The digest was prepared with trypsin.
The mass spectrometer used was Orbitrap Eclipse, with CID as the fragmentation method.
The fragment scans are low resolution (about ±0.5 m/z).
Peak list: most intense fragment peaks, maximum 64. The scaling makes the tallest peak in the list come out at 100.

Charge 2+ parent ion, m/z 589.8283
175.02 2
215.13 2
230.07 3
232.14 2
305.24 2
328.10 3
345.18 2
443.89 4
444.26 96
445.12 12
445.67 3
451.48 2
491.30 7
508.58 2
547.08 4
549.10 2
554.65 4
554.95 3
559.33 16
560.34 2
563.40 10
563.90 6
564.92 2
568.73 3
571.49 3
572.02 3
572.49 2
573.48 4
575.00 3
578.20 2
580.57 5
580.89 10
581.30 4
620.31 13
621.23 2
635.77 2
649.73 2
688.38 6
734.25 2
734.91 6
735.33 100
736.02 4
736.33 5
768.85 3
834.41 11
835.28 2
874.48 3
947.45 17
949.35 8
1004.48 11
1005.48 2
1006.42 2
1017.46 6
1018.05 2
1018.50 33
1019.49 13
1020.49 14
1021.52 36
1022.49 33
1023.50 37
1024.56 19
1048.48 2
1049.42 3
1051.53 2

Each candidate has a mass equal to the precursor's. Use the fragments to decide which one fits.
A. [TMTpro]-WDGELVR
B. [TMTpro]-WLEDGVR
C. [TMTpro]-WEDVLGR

The answer is C. b and y ion matches: 5 for A, 5 for B and 12 for C.

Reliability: confident
Peak assignments: 232.14: y(2) +GR | 345.18: y(3) +L | 444.26: y(4) +V | 559.33: y(5) +D | 688.38: y(6) +E | 491.30: b(1) +[TMTpro]-W | 620.31: b(2) +E | 735.33: b(3) +D | 834.41: b(4) +V | 947.45: b(5) +L | 1004.48: b(6) +G | 215.13: y(2)-NH3 | 328.10: y(3)-NH3 | 580.89: precursor-H2O 2+ | 445.12: y(4) isotope | 560.34: y(5) isotope | 621.23: b(2) isotope | 835.28: b(4) isotope | 1005.48: b(6) isotope